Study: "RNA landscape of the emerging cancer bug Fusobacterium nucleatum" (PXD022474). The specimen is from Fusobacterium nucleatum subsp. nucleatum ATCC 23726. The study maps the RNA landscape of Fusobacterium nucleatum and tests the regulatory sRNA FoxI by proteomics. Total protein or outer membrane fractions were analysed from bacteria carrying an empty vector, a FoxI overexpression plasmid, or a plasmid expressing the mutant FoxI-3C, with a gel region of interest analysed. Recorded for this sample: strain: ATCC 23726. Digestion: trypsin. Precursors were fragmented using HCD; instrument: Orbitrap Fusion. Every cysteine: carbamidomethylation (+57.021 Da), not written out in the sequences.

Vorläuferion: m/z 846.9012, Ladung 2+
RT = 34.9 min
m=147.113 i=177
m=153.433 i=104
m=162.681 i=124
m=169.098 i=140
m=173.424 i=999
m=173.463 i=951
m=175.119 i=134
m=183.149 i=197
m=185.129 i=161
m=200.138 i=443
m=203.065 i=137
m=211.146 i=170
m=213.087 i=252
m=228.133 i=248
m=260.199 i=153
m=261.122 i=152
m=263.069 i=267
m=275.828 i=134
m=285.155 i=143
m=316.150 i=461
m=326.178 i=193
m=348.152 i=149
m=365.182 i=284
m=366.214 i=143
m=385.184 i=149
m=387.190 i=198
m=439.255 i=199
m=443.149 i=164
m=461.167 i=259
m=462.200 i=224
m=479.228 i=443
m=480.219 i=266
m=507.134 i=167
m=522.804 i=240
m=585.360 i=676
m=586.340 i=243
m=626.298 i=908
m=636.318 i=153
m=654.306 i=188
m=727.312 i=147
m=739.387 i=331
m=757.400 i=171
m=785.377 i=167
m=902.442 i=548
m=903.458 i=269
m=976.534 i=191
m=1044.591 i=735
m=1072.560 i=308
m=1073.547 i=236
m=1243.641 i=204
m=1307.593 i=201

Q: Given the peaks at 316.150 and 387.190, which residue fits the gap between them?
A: Gap 71.040: alanine (A), residue mass 71.037.

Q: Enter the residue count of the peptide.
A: It has 14 residues.

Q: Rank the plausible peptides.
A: SDLASM[+15.9949]GIYIFNW[+31.9898]K
How sure: 90%
Alternatives: none

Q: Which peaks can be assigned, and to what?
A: 147.11 -> y1; 203.07 -> b2; 316.15 -> b3; 348.15 -> y2-NH3; 365.18 -> y2; 387.19 -> b4; 462.20 -> y3-NH3; 479.23 -> y3; 626.30 -> y4; 739.39 -> y5; 902.44 -> y6; 1072.56 -> y8